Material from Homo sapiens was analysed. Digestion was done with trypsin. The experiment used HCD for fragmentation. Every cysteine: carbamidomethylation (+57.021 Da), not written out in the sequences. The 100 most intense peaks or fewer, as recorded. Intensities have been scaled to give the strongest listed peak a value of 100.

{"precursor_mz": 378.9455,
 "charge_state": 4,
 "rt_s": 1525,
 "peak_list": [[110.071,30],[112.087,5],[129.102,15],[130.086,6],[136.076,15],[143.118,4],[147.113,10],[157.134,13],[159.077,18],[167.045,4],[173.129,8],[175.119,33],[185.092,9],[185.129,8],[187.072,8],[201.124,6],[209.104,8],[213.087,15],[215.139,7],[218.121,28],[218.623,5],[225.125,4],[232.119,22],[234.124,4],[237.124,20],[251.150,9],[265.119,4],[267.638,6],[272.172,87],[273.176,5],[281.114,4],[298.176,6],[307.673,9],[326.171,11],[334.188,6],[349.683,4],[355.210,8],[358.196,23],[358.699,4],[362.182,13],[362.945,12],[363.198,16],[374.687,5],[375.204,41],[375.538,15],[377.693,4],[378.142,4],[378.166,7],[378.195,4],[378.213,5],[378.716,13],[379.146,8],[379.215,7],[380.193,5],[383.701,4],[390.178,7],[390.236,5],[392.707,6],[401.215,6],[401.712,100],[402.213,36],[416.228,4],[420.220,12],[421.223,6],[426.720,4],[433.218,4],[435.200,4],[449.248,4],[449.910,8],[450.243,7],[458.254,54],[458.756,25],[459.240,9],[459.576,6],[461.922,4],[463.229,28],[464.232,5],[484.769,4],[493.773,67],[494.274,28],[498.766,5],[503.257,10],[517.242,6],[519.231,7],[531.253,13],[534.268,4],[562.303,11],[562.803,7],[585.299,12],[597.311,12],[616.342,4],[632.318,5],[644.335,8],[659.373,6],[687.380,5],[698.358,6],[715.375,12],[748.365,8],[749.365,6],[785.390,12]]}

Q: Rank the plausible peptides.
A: M[+15.9949]ELHALSTGREPR, probability 99%

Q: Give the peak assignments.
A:
175.12  y1
272.17  y2
401.22  y3
307.67  y5^2+
358.20  y6^2+
401.71  y7^2+
458.25  y8^2+
493.77  y9^2+
562.30  y10^2+
375.20  y10^3+
597.31  y5-17
698.36  y6-17
349.68  y6-17^2+
785.39  y7-17
392.71  y7-18^2+
449.25  y8-18^2+
484.77  y9-18^2+
213.09  b2-64
326.17  b3-64
463.23  b4-64
534.27  b5-64
362.95  p-64^4+
374.69  p-17^4+
157.13  AL-28 internal
159.08  TG internal
173.13  LS-28 internal
185.13  AL internal
201.12  LS internal
209.10  HA internal
251.15  LH internal
362.18  ELH-18 internal
380.19  ELH internal
402.21  STGR internal
110.07  immonium H
112.09  immonium R-17
273.18  y2 13C
358.70  y6^2+ 13C
363.20  p-64^4+ 13C
375.54  y10^3+ 13C
458.76  y8^2+ 13C
464.23  b4-64 13C
494.27  y9^2+ 13C
562.80  y10^2+ 13C

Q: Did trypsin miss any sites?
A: Missed cleavage count: 1; located after R10.

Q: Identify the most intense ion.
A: Identity of m/z 401.712: y7^2+ - the last 7 residues (STGREPR), charge 2+.